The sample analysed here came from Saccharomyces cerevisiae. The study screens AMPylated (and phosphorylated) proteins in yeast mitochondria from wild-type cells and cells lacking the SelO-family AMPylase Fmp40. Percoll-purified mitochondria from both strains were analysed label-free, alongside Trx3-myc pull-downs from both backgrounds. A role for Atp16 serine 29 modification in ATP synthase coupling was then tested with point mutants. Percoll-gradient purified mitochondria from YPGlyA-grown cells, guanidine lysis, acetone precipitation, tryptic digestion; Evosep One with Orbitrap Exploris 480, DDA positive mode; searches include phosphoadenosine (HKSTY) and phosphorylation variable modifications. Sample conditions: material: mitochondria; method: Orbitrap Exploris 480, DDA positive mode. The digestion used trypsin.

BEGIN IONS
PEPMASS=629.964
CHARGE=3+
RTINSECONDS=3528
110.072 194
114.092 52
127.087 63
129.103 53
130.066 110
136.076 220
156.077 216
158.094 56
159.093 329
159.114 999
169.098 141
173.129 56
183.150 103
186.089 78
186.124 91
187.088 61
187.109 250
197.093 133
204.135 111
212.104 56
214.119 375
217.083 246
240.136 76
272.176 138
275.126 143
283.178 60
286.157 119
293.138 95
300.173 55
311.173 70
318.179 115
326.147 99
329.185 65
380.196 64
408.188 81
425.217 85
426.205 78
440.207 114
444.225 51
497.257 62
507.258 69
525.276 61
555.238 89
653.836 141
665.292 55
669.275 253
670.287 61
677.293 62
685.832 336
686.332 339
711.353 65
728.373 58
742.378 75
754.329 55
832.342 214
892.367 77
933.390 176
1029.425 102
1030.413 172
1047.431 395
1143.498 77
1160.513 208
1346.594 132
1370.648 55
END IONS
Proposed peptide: VNAGTVWINTYNDFHH (99%)
PTMs: none
Molecular formula: C86H118N24O25
Explained intensity: 54%
Bonds covered: 11 of 15
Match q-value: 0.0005
Taxon: Saccharomyces cerevisiae
Precursor neutral mass: 1886.870 Da
Order not fixed by the main ion series: V1-N2, A3-V6
Annotation:
- y1, 156.077
- y2, 293.138
- y3, 440.207
- y4, 555.238
- y5, 669.275
- y6, 832.342
- y7, 933.390
- y8, 1047.431
- y9, 1160.513
- y10, 1346.594
- b2, 214.119
- b7, 728.373
- y2-H2O, 275.126
- y8-H2O, 1029.425
- y8-NH3, 1030.413
- y9-NH3, 1143.498
- y10-NH3^2, 665.292
- b2-NH3, 197.093
- b5-H2O, 425.217
- b5-NH3, 426.205
- b6-NH3, 525.276
- b7-NH3, 711.353
- a2, 186.124
- internal NA-CO, 158.094
- internal NA, 186.089
- internal WI-CO, 272.176
- internal VW, 286.157
- internal WI, 300.173
- internal INT-H2O, 311.173
- internal INT, 329.185
- internal GTVW, 444.225
- imm(H), 110.072
- imm(Y), 136.076
- imm(W), 159.093